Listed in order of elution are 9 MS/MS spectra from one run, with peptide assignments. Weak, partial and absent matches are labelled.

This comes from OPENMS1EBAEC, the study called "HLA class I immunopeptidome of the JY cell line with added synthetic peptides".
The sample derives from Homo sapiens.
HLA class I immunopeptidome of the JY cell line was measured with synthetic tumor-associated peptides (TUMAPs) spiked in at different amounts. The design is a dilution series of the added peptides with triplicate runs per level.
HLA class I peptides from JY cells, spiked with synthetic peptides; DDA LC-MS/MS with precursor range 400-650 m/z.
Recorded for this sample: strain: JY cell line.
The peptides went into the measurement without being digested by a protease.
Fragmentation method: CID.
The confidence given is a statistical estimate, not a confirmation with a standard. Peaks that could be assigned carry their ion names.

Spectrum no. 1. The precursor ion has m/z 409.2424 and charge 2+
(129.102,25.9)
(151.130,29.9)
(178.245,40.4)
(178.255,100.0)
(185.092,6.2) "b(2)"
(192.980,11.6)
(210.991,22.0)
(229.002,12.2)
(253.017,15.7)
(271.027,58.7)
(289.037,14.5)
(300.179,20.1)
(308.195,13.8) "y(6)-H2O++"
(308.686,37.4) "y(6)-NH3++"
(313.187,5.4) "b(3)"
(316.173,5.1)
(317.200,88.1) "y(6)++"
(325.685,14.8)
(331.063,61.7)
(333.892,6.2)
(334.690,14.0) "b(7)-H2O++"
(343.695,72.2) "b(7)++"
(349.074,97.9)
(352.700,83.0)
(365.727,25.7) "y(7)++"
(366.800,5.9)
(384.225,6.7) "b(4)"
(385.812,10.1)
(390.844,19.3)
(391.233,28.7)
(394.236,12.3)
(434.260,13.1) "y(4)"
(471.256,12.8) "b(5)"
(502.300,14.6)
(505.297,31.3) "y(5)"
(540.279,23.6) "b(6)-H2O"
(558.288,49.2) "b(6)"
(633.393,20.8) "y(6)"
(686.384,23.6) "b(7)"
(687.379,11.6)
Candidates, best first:
1) SPKASSKL (very strong)
Chemical formula: C35H64N10O12
Precursor error: -0.3 ppm
Share of listed intensity explained: 38%
Bonds covered: 7 of 7
Observed mass: 816.470 Da
Residues whose order the peaks leave open: none

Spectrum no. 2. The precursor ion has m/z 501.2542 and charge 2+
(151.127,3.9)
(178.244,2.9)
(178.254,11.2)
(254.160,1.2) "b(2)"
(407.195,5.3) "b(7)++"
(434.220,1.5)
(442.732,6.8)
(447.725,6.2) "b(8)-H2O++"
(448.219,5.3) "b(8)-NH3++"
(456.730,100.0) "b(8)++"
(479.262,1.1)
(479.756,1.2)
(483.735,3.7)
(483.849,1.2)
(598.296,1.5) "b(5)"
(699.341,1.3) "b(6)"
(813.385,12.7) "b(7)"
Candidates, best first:
1) RPQSETNVA (very strong)
Chemical formula: C40H68N14O16
Precursor error: +0.1 ppm
Share of listed intensity explained: 80%
Bonds covered: 5 of 8
Observed mass: 1000.494 Da
Residues whose order the peaks leave open: R1-P2, Q3-E5

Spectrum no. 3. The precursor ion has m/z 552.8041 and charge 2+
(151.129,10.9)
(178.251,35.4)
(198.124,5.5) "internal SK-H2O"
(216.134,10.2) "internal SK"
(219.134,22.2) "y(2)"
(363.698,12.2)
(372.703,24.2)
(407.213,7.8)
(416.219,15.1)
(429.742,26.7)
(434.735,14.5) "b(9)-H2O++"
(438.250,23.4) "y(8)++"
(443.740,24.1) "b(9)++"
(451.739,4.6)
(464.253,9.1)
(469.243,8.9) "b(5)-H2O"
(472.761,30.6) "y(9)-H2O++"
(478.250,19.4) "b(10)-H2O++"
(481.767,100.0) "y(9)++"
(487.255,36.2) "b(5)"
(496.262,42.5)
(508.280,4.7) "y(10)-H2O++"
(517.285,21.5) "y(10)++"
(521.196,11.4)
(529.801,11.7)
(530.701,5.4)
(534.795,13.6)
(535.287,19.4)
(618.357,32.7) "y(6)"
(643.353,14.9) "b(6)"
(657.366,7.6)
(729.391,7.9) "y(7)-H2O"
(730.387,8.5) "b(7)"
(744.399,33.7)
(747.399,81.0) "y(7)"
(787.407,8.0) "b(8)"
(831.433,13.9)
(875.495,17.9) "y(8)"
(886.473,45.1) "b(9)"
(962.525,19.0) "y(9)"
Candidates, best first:
1) AASKERSGVSL (very strong)
Chemical formula: C45H81N15O17
Precursor error: +0.1 ppm
Share of listed intensity explained: 65%
Bonds covered: 9 of 10
Observed mass: 1103.594 Da
Residues whose order the peaks leave open: S10-L11

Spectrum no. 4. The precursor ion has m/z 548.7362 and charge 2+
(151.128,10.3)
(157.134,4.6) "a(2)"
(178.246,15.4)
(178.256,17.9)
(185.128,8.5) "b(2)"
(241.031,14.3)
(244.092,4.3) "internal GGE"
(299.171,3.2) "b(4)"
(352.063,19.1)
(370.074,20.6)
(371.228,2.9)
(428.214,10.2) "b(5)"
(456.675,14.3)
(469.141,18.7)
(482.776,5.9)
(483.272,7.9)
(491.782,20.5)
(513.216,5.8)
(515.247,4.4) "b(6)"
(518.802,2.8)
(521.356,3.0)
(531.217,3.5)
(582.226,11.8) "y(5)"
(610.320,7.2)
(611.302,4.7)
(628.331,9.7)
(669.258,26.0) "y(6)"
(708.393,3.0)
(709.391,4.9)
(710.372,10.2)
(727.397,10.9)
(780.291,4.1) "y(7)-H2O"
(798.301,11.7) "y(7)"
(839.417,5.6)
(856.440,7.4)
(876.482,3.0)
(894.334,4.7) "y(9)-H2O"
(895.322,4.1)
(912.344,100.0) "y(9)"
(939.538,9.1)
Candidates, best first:
1) ALGGESDM(+15.99)LGM (moderate)
2) ALGGESDMLGM(+15.99) (very weak)
Observed mass: 1095.458 Da

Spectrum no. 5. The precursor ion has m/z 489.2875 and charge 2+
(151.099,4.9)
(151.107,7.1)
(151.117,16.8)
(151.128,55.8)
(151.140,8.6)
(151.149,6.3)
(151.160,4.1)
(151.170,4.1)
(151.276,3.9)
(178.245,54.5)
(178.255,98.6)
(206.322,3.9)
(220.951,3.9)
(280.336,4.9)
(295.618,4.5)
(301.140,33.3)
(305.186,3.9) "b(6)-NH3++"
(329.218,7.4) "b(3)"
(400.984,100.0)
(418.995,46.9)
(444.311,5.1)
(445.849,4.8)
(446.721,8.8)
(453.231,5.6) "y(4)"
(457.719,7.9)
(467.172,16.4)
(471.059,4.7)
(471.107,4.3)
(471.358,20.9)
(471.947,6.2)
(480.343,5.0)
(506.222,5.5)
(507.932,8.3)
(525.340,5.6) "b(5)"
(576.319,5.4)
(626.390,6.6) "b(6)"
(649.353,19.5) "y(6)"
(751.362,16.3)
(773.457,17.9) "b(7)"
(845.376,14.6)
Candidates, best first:
1) KISPVTFSV (strong)
Chemical formula: C46H76N10O13
Precursor error: +1.1 ppm
Share of listed intensity explained: 10%
Bonds covered: 4 of 8
Observed mass: 976.560 Da
Residues whose order the peaks leave open: K1-S3, P4-V5, S8-V9

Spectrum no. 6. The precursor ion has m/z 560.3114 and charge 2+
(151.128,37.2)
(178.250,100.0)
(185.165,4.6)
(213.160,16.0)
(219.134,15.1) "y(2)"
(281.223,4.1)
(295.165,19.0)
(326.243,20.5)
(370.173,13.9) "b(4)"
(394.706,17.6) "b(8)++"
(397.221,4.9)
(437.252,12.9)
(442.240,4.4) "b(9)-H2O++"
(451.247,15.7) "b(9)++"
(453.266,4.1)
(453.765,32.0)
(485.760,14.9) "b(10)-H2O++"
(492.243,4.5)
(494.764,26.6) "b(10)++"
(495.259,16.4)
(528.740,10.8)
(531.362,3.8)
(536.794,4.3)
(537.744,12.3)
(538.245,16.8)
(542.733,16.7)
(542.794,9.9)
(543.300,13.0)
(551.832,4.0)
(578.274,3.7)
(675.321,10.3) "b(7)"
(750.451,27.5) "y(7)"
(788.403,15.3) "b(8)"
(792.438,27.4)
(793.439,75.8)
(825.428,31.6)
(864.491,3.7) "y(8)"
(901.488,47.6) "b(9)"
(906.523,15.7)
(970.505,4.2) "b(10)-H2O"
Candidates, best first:
1) SPANPAHILSL (very strong)
Chemical formula: C50H82N14O15
Precursor error: -0.1 ppm
Share of listed intensity explained: 29%
Bonds covered: 6 of 10
Observed mass: 1118.608 Da
Residues whose order the peaks leave open: S1-A3, P5-H7

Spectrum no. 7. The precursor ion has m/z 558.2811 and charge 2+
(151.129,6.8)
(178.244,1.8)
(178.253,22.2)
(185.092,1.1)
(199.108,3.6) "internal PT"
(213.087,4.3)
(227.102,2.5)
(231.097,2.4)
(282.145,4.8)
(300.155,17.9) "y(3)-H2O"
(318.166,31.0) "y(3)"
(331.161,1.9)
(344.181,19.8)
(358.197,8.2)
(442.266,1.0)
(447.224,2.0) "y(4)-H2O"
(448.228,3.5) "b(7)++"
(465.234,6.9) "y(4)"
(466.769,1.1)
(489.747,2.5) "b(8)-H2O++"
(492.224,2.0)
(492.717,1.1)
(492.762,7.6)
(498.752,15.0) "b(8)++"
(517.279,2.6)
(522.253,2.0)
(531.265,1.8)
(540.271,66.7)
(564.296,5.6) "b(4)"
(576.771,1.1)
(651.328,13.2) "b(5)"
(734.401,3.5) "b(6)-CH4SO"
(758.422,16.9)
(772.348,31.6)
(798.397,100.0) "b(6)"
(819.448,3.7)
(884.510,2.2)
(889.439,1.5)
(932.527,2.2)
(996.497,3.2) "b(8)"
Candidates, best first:
1) RM(+15.99)FLSFPTT (very strong)
Chemical formula: C51H78N12O14S
Precursor error: -0.4 ppm
Share of listed intensity explained: 49%
Bonds covered: 5 of 8
Observed mass: 1114.548 Da
Residues whose order the peaks leave open: R1-L4

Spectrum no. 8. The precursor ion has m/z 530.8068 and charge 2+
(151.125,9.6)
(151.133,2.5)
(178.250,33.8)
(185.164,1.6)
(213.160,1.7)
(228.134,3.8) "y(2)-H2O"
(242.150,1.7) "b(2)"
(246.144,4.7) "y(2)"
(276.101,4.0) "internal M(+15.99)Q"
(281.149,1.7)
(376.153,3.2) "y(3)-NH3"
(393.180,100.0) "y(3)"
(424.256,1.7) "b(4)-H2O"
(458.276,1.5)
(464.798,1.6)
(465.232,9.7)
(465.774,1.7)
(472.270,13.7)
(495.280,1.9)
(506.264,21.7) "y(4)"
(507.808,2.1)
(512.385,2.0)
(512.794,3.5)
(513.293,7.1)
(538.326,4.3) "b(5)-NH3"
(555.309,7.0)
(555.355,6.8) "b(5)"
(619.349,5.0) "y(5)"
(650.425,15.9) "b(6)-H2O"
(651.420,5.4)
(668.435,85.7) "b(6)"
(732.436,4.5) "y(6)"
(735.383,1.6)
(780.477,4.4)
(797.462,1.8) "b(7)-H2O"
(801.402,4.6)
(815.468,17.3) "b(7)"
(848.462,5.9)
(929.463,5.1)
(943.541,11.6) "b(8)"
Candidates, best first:
1) QLSLLIM(+15.99)QV (very strong)
Chemical formula: C47H85N11O14S
Precursor error: -0.7 ppm
Share of listed intensity explained: 69%
Bonds covered: 7 of 8
Observed mass: 1059.599 Da
Residues whose order the peaks leave open: Q1-L2

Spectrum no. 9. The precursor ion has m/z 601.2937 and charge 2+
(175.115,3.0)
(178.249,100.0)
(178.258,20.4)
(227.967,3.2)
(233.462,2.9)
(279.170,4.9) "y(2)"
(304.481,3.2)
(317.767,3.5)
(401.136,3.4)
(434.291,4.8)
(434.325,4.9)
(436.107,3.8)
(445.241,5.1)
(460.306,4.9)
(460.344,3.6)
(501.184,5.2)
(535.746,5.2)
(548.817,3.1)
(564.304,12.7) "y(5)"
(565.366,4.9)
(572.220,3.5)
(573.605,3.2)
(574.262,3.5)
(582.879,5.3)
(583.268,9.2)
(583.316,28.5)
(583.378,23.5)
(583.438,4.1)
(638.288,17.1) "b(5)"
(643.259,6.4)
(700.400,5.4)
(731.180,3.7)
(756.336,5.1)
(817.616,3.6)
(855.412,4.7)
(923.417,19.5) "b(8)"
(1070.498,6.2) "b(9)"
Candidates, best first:
1) YM(+15.99)DLVDGIFL (strong)
Chemical formula: C56H84N10O17S
Precursor error: -0.7 ppm
Share of listed intensity explained: 17%
Bonds covered: 3 of 9
Observed mass: 1200.573 Da
Residues whose order the peaks leave open: Y1-V5, D6-I8